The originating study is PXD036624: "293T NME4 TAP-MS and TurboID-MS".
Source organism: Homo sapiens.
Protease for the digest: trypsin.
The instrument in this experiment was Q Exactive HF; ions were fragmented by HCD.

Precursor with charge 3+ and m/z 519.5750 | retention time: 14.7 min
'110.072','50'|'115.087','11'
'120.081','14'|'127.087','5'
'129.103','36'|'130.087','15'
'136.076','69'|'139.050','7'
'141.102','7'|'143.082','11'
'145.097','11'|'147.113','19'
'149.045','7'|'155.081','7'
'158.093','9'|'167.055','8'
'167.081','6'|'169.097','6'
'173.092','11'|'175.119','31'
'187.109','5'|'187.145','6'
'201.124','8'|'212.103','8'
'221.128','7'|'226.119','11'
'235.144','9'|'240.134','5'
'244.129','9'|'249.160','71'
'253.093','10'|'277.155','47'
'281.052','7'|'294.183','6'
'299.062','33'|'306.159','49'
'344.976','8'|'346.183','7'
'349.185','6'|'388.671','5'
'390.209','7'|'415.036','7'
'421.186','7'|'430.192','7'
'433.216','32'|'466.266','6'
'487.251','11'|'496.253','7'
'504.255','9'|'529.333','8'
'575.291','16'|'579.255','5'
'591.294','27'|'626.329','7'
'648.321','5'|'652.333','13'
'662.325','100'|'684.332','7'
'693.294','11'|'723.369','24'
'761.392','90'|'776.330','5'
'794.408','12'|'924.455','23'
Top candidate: [+26.0157]-AAHSEGNTTAGLDMR 75%
Fragment ions: 175.119 = y1 | 421.186 = y3 | 591.294 = y5 | 662.325 = y6 | 169.097 = b2 | 306.159 = b3 | 579.255 = b6 | 693.294 = b7 | 158.093 = y1-NH3 | 776.330 = b8-H2O | 388.671 = b8-H2O++ | 141.102 = a2 | 110.072 = imm H